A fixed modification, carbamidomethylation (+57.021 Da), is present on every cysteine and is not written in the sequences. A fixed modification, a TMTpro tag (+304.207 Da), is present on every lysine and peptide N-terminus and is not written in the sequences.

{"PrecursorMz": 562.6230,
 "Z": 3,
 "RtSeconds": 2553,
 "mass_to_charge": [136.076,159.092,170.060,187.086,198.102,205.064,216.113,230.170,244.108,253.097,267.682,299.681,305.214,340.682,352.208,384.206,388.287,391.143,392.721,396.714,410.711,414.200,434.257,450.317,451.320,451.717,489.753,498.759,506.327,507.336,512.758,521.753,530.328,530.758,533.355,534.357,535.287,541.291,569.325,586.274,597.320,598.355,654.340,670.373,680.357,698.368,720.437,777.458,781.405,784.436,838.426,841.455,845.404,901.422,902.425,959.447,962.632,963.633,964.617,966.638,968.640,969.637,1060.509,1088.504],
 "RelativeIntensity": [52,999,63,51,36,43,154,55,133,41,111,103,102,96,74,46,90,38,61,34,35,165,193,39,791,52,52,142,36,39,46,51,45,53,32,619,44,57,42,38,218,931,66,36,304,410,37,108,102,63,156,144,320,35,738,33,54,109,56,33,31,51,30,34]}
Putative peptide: EYTM[Oxidation]GWM[Oxidation]K, probability 99%
Mods: oxidation on M4 and oxidation on M7
Molecular formula: C63[13C]14H118N12[15N]4O21S2
Calculated mass: 1684.8450 Da
Error: +1.3 ppm
Intensity explained: 79%
Bond coverage: 7 of 7
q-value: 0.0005
Species: Mus musculus
Order taken from the database: none
Peak annotations:
136.076  Y immonium
159.092  W immonium
205.064  M[Oxidation]G internal
216.113  GW-CO internal
244.108  GW internal
267.682  y2-CH4SO++
299.681  y2++
305.214  cleaved tag
384.206  y3-NH3++
391.143  M[Oxidation]GW internal
392.721  y3++
434.257  b1
451.320  y1
534.357  y2-CH4SO
541.291  p-CH4SO+++
569.325  a2
597.320  b2
598.355  y2
670.373  a3
680.357  b3-H2O
698.368  b3
720.437  y3-CH4SO
777.458  y4-CH4SO
781.405  b4-CH4SO
784.436  y3
838.426  b5-CH4SO
841.455  y4
845.404  b4
902.425  b5
1060.509  a6
1088.504  b6

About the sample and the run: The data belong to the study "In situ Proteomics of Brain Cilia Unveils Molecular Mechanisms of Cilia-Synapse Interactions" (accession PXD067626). Species: Mus musculus. Conditions of this sample: extract: streptavidin-enriched biotinylated proteins; fraction: fraction 9. The digesting enzyme was trypsin. Peptides were fragmented with HCD.